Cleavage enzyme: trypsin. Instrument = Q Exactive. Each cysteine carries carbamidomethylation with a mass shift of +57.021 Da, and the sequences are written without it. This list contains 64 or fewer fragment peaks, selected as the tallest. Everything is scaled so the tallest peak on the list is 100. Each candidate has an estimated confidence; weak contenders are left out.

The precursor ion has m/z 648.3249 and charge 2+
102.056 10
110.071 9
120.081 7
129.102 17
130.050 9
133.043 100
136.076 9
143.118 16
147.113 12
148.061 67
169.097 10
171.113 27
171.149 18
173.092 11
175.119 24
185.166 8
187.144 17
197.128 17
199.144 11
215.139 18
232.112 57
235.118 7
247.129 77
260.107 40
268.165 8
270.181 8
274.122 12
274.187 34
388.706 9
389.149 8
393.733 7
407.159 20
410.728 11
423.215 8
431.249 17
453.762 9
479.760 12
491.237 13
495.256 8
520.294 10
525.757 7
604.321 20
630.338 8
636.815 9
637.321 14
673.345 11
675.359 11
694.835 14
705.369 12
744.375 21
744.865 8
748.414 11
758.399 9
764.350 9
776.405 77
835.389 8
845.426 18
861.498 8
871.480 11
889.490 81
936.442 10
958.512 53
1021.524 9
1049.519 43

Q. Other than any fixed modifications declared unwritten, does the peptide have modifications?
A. No modifications to list.

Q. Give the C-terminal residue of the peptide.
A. Residue: glutamate (E).

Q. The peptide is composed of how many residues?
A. 13 residues in total.

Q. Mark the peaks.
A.
148.06 → y1
247.13 → y2
407.16 → y3
215.14 → b2
705.37 → b8
776.41 → b9
388.71 → b9^2
889.49 → b10
1049.52 → b11
130.05 → y1-H2O
389.15 → y3-H2O
197.13 → b2-H2O
268.17 → b3-H2O
630.34 → b7-H2O
758.40 → b9-H2O
871.48 → b10-H2O
187.14 → a2
748.41 → a9
861.50 → a10
1021.52 → a11
169.10 → AP internal
173.09 → TA internal
232.11 → CV-CO internal
235.12 → PH internal
260.11 → CV internal
274.12 → IC internal
491.24 → PHGAGA internal
102.06 → E immonium
110.07 → H immonium
133.04 → C(cam) immonium

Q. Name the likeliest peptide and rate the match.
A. LTAPHGAGAICVE
Assignment confidence: confident

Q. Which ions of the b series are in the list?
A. b2, b8, b9, b10 and b11.

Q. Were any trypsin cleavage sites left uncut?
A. There are none.